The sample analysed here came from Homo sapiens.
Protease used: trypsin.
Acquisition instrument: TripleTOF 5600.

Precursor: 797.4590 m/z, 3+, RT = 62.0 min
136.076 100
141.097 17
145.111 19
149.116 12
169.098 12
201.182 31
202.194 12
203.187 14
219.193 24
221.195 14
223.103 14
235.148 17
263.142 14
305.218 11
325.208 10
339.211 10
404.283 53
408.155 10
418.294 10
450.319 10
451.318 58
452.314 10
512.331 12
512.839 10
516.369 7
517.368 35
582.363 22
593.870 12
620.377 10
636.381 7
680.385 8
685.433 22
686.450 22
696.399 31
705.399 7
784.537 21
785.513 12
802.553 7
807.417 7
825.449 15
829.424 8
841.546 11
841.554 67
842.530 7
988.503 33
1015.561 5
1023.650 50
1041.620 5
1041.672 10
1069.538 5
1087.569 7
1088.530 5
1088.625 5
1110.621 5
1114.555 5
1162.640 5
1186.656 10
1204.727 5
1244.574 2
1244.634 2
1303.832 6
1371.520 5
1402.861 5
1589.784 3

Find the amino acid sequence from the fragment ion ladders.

From precursor m/z 797.4590 and charge 3+, the neutral mass comes to 2389.355 Da.

With water plus a proton (19.018) as the starting point, the y ladder from the C-terminus reads:
y1 451.318: +432.300 = K(+304.21)
y2 582.363: +131.045 = M
y3 696.399: +114.036 = N
y4 825.449: +129.050 = E
y5 988.503: +163.054 = Y
y6 1087.569: +99.066 = V
y7 1186.656: +99.087 = V
Final y -> MH+: 1203.71 = an open gap

Reading from the N-terminal end, the b series starts at a proton (1.007):
b1 404.283: +403.276 = V with the terminal +304.21
b2 517.368: +113.085 = L/I
b(n) 784.537: +267.169 = an open gap
b(n) 841.546: +57.009 = G
b(n) 1041.672: +200.126 = tentatively L/I + S, or T + V, order unknown
b(n) 1204.727: +163.055 = Y
b(n) 1402.861: +198.134 = tentatively V + V

Putting the steps together: [iTRAQ8plex]-VL[267.169]G[200.126]YVVYENMK[iTRAQ8plex]. This is not a full sequence. Any L could be I.

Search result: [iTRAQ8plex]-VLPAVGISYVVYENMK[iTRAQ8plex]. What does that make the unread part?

- PAV: calculated 267.158, observed 267.169
- IS: calculated 200.116, observed 200.126
Calculated mass 2389.354 Da; observed 2389.355 Da.

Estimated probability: 99%
Fragment annotation:
136.076 Y immonium
169.098 int. PA
263.142 int. YV
404.283 b1
451.318 y1
517.368 b2
582.363 y2
696.399 y3
784.537 b5
825.449 y4
841.546 b6
988.503 y5
1023.650 b8-H2O
1041.672 b8
1087.569 y6
1186.656 y7
1204.727 b9
1402.861 b11